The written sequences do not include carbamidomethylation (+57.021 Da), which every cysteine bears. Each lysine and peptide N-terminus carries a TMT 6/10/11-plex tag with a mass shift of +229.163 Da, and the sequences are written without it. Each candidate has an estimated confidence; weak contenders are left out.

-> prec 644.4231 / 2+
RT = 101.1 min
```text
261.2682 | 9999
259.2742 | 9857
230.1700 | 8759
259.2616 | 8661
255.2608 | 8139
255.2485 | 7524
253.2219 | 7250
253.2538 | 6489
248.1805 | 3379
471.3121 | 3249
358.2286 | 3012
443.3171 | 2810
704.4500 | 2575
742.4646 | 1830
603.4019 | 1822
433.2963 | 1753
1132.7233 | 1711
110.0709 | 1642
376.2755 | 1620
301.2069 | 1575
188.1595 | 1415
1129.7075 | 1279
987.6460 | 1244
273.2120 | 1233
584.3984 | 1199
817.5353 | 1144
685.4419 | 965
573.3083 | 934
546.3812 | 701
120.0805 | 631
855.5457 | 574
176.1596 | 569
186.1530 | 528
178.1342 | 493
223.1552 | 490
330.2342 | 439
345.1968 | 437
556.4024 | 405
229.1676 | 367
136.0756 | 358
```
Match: AGIITGIGK [firm, 99%]
Elemental formula: C53[13C]8H108N12[15N]2O15; Theoretical neutral mass: 1286.8328 Da; Matched intensity: 34%; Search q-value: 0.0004; Protein match: methylcrotonoyl-CoA carboxylase (MGAL_10B022238, A0A8B6E8N3); Taxon: Mytilus galloprovincialis; Measured neutral mass: 1286.832 Da; Residues whose order the peaks leave open: none
Annotation: {"y1+": 376.2755, "y2+": 433.2963, "y3+": 546.3812, "y4+": 603.4019, "y5+": 704.4500, "y6+": 817.5353, "y8+": 987.6460, "b1+": 301.2069, "b2+": 358.2286, "b3+": 471.3121, "b4+": 584.3984, "b5+": 685.4419, "b6+": 742.4646, "b7+": 855.5457, "a1+": 273.2120, "a2+": 330.2342, "a3+": 443.3171, "a4+": 556.4024, "whole tag": 230.1700}

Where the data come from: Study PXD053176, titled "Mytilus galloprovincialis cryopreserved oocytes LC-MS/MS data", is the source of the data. Sampled organism(s): Mytilus galloprovincialis. Recorded for this sample: material: oocytes; multiplexed conditions: seawater control, DMSO 1.5 M, ethylene glycol 1.5 M, each cryoprotectant with flash freezing or monitored slow freezing; fraction: 8. Enzyme: trypsin. Recorded on LTQ Orbitrap Elite.